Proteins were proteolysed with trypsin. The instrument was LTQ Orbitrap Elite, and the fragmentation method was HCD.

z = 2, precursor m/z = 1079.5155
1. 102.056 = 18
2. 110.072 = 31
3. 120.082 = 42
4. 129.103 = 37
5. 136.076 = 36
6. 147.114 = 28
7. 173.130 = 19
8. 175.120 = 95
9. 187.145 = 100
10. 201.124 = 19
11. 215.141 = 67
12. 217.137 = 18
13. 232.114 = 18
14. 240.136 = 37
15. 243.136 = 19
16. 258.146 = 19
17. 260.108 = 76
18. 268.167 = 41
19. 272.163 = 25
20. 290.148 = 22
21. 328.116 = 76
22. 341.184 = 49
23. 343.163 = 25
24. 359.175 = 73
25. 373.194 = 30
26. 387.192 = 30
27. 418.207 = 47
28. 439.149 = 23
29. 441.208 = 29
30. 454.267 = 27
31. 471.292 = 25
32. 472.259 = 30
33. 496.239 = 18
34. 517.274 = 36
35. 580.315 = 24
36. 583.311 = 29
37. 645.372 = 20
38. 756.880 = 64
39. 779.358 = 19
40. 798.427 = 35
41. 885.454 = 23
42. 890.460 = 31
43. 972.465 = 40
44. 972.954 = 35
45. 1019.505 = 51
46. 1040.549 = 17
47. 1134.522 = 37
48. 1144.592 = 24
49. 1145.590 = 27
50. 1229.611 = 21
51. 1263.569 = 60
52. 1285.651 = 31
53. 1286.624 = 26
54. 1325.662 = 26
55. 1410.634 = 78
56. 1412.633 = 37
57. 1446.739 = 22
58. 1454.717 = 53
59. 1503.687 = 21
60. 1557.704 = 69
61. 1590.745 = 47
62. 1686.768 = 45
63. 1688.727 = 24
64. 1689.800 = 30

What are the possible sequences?
TIGSLEFFEDEMNKVQDR
Conf.: 99%

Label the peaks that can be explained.
immonium E 102.056 | immonium F 120.082 | internal SL-28 173.130 | y1 175.120 | a2 187.145 | internal SL 201.124 | b2 215.141 | internal IGS-18 240.136 | internal LE 243.136 | internal IGS 258.146 | b3 272.163 | y2 290.148 | b4-18 341.184 | internal VQD 343.163 | internal GSLE 387.192 | y3 418.207 | b5-18 454.267 | y4 517.274 | b6-18 583.311 | y5 645.372 | y12^2+ 779.358 | y7 890.460 | y16^2+ 972.465 | y8 1019.505 | y9 1134.522 | y10 1263.569 | y11 1410.634 | y12 1557.704 | y13 1686.768

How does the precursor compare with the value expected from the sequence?
Theoretical m/z 1079.5097; mass error +5.4 ppm.

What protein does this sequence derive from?
AAA family ATPase (AFG3, Q5AJC2), residues 188 to 205.

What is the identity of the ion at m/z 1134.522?
The signal at m/z 1134.522 is annotated y9: the last 9 residues (DEMNKVQDR), charge 1+.